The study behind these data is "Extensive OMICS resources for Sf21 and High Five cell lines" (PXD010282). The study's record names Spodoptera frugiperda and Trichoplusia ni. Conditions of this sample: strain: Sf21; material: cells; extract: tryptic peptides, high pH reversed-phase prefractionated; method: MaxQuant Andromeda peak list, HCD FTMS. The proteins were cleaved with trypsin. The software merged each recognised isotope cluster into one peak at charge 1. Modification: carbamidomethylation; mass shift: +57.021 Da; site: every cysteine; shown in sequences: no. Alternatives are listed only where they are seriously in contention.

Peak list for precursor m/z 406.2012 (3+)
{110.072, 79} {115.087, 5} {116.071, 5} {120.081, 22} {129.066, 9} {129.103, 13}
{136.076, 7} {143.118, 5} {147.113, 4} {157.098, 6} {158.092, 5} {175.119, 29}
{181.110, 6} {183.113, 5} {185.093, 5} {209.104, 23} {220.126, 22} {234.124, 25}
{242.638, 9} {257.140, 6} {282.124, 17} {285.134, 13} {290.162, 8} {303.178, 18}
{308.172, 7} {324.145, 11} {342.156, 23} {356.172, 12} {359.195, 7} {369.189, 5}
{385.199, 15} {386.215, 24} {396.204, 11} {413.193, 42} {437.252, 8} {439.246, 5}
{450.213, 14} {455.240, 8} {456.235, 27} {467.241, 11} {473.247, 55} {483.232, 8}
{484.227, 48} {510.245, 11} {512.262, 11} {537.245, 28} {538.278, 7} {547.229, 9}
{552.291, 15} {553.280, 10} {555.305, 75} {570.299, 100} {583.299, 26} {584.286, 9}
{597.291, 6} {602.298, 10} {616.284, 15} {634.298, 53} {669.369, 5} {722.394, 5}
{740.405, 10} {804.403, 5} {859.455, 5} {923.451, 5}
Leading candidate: AGFHAVPSM(+15.99)QR
Confidence: confident
Mods: oxidation on M9
Calculated mass: 1215.5819 Da
Intensity explained: 69%
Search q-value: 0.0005
Order not fixed by the main ion series: A1-G2, F3-H4
Interpreted peaks: 110.072 immonium H; 120.081 immonium F; 129.066 b2; 158.092 y1-NH3; 175.119 y1; 303.178 y2; 308.172 int. HAV; 342.156 int. GFH; 356.172 int. FHA; 385.199 a4; 386.215 y3-CH4SO; 413.193 b4; 450.213 y3; 455.240 int. FHAV; 456.235 a5; 473.247 y4-CH4SO; 484.227 b5; 537.245 y4; 555.305 a6; 570.299 y5-CH4SO; 583.299 b6; 616.284 y5-H2O; 634.298 y5; 669.369 y6-CH4SO; 740.405 y7-CH4SO; 804.403 y7; 923.451 y8-H2O